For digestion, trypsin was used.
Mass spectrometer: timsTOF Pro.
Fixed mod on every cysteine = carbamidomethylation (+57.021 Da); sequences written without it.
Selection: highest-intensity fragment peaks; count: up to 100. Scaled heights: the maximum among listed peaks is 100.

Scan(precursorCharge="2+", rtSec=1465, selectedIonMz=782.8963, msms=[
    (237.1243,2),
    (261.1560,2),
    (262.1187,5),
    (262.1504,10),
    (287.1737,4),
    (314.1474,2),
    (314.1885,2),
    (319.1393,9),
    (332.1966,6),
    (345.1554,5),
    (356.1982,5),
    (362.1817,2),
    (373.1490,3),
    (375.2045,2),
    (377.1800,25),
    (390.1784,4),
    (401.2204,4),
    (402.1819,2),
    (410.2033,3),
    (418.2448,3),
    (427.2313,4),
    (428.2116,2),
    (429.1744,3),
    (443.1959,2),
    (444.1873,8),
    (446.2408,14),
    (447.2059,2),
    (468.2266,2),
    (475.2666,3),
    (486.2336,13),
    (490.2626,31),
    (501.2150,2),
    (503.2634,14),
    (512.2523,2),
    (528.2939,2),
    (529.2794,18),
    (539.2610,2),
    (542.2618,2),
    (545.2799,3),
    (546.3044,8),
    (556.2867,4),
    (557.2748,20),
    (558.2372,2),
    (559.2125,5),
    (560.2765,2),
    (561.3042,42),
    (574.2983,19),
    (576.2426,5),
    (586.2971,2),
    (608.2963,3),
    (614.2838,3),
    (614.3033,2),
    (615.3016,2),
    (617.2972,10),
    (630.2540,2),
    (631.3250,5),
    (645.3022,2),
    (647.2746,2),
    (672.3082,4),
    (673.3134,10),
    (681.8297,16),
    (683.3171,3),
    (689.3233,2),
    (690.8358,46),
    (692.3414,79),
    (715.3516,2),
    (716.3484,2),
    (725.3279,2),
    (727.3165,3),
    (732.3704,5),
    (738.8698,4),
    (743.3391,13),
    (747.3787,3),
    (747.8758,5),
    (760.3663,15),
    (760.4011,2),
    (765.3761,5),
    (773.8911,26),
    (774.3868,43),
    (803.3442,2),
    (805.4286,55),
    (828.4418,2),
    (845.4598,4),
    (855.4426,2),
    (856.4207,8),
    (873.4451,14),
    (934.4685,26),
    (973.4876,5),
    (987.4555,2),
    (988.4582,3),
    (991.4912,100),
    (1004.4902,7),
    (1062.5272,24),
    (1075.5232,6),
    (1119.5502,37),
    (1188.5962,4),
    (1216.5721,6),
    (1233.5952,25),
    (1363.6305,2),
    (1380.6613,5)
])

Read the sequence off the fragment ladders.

The precursor ion (m/z 782.8963, charge 2+) has a neutral mass of 1563.778 Da.

y series, read from the C-terminus, starting from water plus a proton (19.018):
y2 262.1504: +243.1326 = a gap that fits D + K, or R + S (order open)
y3 377.1800: +115.0296 = D
y4 490.2626: +113.0826 = L/I
y5 561.3042: +71.0416 = A
y6 692.3414: +131.0372 = M
y7 805.4286: +113.0872 = L/I
y8 934.4685: +129.0399 = E
y9 991.4912: +57.0227 = G
y10 1062.5272: +71.0360 = A
y11 1119.5502: +57.0230 = G
y12 1233.5952: +114.0450 = N
y13 1380.6613: +147.0661 = F
Between the last y ion and the whole peptide (MH+): 184.12 = a gap that fits A + L/I (order open)

b series, read from the N-terminus, starting from a proton (1.007):
b ion 332.1966: +331.1893 = an open gap
b ion 446.2408: +114.0442 = N
b ion 503.2634: +57.0226 = G
b ion 574.2983: +71.0349 = A
b ion 631.3250: +57.0267 = G
b ion 760.3663: +129.0413 = E
b ion 873.4451: +113.0788 = L/I
b ion 1004.4902: +131.0451 = M
b ion 1075.5232: +71.0330 = A
b ion 1188.5962: +113.0730 = L/I
Subtract the last b ion from the whole peptide (MH+, less water): 358.18 = an open gap

Combined: [184.12 Da]FNGAGELMALD[243.1326 Da]. These steps give only the mass of each gap. L stands for leucine or isoleucine, which have the same mass.

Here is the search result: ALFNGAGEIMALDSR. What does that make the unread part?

184.12 = AL (calculated 184.121)
243.1326 = SR (calculated 243.133)
Total: 1563.772 Da calculated, 1563.778 Da from the precursor.

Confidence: very high
Peak labels: 991.49 -> y9; 692.34 -> y6; 805.43 -> y7; 690.84 -> y13^2; 774.39 -> prec-NH3^2; 561.30 -> y5; 1119.55 -> y11; 490.26 -> y4; 773.89 -> prec-H2O^2; 934.47 -> y8; 377.18 -> y3; 1233.60 -> y12; 1062.53 -> y10; 557.27 -> b6-NH3; 574.30 -> b6; 681.83 -> y13-H2O^2; 760.37 -> b8; 503.26 -> b5; 873.45 -> b9; 446.24 -> b4; 743.34 -> b8-NH3; 486.23 -> b5-NH3; 262.15 -> y2; 617.30 -> y12^2; 319.14 -> internal FNG; 546.30 -> a6; 856.42 -> b9-NH3; 1004.49 -> b10; 1075.52 -> b11; 332.20 -> b3; 1216.57 -> y12-NH3; 973.49 -> y9-H2O; 1380.66 -> y13; 747.88 -> y14^2 M+1; 732.37 -> a8; 262.12 -> internal FN; 631.33 -> b7; 738.87 -> y14-NH3^2; 1188.60 -> b12; 390.18 -> internal FNGA; 845.46 -> a9; 556.29 -> b6-H2O; 475.27 -> a5; 747.38 -> y14^2; 608.30 -> y12-H2O^2; 418.24 -> a4; 375.20 -> internal LFN; 560.28 -> y11^2; 1363.63 -> y13-NH3; 314.19 -> b3-H2O; 855.44 -> b9-H2O; 987.46 -> b10-NH3